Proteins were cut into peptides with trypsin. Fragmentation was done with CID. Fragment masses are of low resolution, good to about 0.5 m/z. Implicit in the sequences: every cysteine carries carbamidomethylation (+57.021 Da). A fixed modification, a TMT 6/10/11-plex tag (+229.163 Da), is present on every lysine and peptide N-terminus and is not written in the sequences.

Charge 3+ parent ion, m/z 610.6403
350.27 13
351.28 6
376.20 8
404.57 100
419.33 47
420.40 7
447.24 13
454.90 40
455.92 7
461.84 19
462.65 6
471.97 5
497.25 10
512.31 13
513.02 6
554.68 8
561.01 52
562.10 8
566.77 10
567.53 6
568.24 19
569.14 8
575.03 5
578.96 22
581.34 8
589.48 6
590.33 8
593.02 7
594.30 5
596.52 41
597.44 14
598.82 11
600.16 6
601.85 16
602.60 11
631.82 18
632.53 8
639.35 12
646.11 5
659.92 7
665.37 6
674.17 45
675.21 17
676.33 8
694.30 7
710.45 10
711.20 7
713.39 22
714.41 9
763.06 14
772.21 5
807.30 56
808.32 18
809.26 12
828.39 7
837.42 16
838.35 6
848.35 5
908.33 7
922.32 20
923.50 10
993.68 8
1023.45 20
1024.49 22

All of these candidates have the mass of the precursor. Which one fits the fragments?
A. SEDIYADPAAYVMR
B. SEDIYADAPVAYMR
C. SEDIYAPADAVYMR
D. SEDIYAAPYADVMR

Select A (SEDIYADPAAYVMR).

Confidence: confident
Assigned peaks: 404.57 y7++, 419.33 b5++, 454.90 b6++, 461.84 y8++, 497.25 y9++, 512.31 b7++, 561.01 b8++ or b3, 568.24 y4, 569.14 y4 isotope, 578.96 y10++, 596.52 b9++, 631.82 b10++, 639.35 y5, 674.17 b4, 675.21 b4 isotope, 710.45 y6, 713.39 b11++, 763.06 b12++, 807.30 y7, 808.32 y7 isotope, 828.39 b13++, 837.42 b5, 838.35 b5 isotope, 908.33 b6, 922.32 y8, 923.50 y8 isotope, 1023.45 b7